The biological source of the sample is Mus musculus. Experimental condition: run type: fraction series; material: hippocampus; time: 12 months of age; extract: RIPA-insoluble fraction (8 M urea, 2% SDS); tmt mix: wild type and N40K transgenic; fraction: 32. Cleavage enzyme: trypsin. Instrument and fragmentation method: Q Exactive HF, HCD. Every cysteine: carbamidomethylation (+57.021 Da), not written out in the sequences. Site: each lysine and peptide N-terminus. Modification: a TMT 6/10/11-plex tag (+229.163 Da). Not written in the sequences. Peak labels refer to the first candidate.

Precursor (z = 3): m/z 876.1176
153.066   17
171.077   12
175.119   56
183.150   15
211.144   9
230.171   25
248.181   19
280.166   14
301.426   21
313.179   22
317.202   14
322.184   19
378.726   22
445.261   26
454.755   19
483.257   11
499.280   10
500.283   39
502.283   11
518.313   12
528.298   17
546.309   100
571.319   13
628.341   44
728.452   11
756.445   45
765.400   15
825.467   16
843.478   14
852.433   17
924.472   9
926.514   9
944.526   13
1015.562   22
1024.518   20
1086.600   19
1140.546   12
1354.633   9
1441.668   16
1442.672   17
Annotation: y1+ = 175.119 | y4+ = 500.283 | y5+ = 571.319 | y6+ = 628.341 | y7+ = 765.400 | y8+ = 852.433 | y10+ = 1024.518 | y13+ = 1354.633 | y14+ = 1441.668 | b1+ = 317.202 | b2+ = 445.261 | b3+ = 546.309 | b5+ = 756.445 | b6+ = 843.478 | b7+ = 944.526 | b8+ = 1015.562 | b9+ = 1086.600 | y4-NH3+ = 483.257 | b3-H2O+ = 528.298 | b6-H2O+ = 825.467 | b7-H2O+ = 926.514 | a3+ = 518.313 | a5+ = 728.452 | internal PL-CO = 183.150 | internal PL = 211.144 | cleaved tag = 230.171 | y14+ M+1 = 1442.672
Matches:
1) SQTPLSTAAVSSQDTASHGAPLDR	99%
Elemental formula: C106[13C]4H181N32[15N]O41
Theoretical neutral mass: 2625.3197 Da
Precursor error: +4.3 ppm
Bond coverage: 17 of 23
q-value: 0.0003
Protein match: Regulating synaptic membrane exocytosis protein 1 (Rims1, Q99NE5)
Position in protein: 241-264
Species: Mus musculus
Neutral mass: 2625.331 Da